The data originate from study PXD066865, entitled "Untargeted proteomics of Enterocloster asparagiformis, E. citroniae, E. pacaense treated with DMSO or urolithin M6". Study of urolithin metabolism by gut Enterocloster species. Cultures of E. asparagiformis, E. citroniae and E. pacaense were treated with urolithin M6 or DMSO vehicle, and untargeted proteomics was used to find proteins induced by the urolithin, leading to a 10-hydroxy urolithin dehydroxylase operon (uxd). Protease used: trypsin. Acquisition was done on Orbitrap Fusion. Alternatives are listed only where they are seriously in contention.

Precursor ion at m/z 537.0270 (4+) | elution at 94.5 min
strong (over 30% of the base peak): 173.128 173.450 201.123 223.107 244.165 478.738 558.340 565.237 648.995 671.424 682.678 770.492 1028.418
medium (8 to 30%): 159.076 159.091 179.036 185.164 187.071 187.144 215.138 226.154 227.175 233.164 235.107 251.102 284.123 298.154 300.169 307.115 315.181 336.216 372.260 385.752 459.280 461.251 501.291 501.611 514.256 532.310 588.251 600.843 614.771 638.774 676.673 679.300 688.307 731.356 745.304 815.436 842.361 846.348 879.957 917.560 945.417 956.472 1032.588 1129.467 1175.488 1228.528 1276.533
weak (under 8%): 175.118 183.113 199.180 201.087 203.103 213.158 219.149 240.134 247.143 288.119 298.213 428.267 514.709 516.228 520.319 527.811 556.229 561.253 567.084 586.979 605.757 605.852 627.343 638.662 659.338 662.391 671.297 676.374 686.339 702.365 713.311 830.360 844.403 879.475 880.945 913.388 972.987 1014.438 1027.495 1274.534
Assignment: VTGEEGKEDPADFVLWKPK (prob. 99%)
Modifications: none; Formula: C98H149N23O31; Intensity explained: 53%; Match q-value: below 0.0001; Protein match: Cysteine--tRNA ligase (cysS, C0CXI1); Protein positions: 171-189; Precursor neutral mass: 2144.079 Da; Stretches of unproven order: G3-E4, G6-D9, P10-A11, P18-K19
Fragment ions: 159.076 (int(TG)); 159.091 (immonium W); 173.128 (a2); 183.113 (b2-H2O); 185.164 (int(VL-CO)); 187.071 (int(GE)); 201.123 (b2); 213.158 (int(VL)); 219.149 (int(FV-CO)); 226.154 (y2-H2O); 240.134 (b3-H2O); 244.165 (y2); 247.143 (int(FV)); 284.123 (int(DPA)); 288.119 (int(TGE)); 300.169 (int(LW)); 315.181 (int(WK)); 336.216 (y5^2); 372.260 (y3); 385.752 (y6^2); 428.267 (int(LWK)); 459.280 (y7^2); 516.228 (b5); 558.340 (y4); 586.979 (y15^3); 600.843 (y10^2); 614.771 (b12^2); 648.995 (y17^3); 671.424 (y5); 679.300 (b13-H2O^2); 682.678 (y18^3); 688.307 (b13^2); 770.492 (y6); 815.436 (y14^2); 879.957 (y15^2); 917.560 (y7); 945.417 (b9); 972.987 (y17^2); 1032.588 (y8); 1228.528 (b12)